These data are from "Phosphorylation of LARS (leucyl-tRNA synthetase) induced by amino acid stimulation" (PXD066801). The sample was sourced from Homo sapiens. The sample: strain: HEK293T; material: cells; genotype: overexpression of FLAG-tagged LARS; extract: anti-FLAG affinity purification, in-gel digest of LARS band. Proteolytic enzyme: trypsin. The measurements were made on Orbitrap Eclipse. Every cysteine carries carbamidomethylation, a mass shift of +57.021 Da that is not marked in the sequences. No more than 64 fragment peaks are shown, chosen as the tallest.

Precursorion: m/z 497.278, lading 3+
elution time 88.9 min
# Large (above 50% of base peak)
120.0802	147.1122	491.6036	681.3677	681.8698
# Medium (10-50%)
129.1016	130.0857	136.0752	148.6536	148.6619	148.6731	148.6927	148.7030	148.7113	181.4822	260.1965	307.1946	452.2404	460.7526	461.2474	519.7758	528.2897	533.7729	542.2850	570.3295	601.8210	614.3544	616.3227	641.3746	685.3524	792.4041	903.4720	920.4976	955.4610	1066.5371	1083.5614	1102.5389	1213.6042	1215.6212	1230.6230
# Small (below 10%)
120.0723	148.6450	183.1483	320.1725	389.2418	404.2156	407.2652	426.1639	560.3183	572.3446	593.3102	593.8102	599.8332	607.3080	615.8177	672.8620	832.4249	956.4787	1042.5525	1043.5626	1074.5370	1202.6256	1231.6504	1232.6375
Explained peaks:
  147.1122 y1 +K
  260.1965 y2 +L
  407.2652 y3 +F
  570.3295 y4 +Y
  685.3524 y5 +D
  832.4249 y6 +F
  1042.5525 y8 +PL
  599.8332 y9^2 +R
  681.3677 y10^2 +Y
  920.4976 b7
  460.7526 b7^2
  1083.5614 b8 +Y
  542.2850 b8^2
  1230.6230 b9 +F
  615.8177 b9^2
  129.1016 y1-H2O
  130.0857 y1-NH3
  528.2897 b4-NH3
  641.3746 b5-NH3
  903.4720 b7-NH3
  452.2404 b7-NH3^2
  1066.5371 b8-NH3
  533.7729 b8-NH3^2
  1213.6042 b9-NH3
  607.3080 b9-NH3^2
  491.6036 parent-NH3^3
  320.1725 internal-YR
  426.1639 internal-FDY
  120.0802 Imm-F
  136.0752 Imm-Y
  616.3227 b9^2+i
  681.8698 y10^2+i
  1043.5626 y8+i
Proposed peptide: KYRPLFDYFLK, probability 0.99
PTMs: none; Calculated mass: 1488.8129 Da